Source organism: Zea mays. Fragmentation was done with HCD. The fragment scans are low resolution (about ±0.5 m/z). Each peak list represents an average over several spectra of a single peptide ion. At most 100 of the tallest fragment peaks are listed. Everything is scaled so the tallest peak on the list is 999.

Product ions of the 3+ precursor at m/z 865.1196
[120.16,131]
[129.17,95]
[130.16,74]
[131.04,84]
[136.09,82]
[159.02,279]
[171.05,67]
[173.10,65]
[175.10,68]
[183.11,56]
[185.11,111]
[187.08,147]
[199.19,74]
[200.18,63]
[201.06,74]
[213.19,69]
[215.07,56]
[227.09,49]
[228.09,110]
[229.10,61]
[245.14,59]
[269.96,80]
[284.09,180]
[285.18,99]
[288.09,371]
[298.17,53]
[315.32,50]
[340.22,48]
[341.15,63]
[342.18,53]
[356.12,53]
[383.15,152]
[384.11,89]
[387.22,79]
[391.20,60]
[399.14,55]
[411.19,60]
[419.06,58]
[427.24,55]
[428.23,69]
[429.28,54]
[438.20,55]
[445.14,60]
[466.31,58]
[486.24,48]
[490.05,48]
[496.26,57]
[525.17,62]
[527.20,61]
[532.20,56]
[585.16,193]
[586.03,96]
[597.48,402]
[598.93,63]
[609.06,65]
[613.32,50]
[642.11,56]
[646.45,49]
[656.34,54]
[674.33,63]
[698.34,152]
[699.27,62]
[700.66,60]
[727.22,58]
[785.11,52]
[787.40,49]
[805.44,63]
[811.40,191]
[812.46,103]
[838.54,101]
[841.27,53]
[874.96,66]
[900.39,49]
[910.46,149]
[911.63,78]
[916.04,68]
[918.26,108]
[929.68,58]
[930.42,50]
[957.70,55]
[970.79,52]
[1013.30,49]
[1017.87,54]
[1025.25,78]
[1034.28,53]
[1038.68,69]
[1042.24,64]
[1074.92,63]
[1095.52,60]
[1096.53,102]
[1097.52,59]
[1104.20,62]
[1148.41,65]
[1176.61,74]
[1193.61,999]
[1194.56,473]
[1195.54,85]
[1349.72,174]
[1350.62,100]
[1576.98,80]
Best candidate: TGEVSAEMLVNLGVPWVILGHSER
Chance of being right: 0.99
Mods: none; Bond coverage: 14 of 23; From protein: Triosephosphate isomerase, cytosolic (P12863); Organism: Zea mays
Labelled peaks: {"a2": 131.04, "y1": 175.10, "b3": 288.09, "b4": 387.22, "y3": 391.20, "b6-18": 527.20, "y5": 585.16, "y5+i": 586.03, "y10(2+)": 597.48, "b7-18": 656.34, "b7": 674.33, "y6": 698.34, "y6+i": 699.27, "b8": 805.44, "y7": 811.40, "y7+i": 812.46, "y15(2+)": 838.54, "b9-18": 900.39, "y8": 910.46, "y8+i": 911.63, "b9": 918.26, "y9": 1096.53, "y9+i": 1097.52, "y20(2+)": 1104.20, "y10-17": 1176.61, "y10": 1193.61, "y10+i": 1194.56, "y12": 1349.72, "y12+i": 1350.62}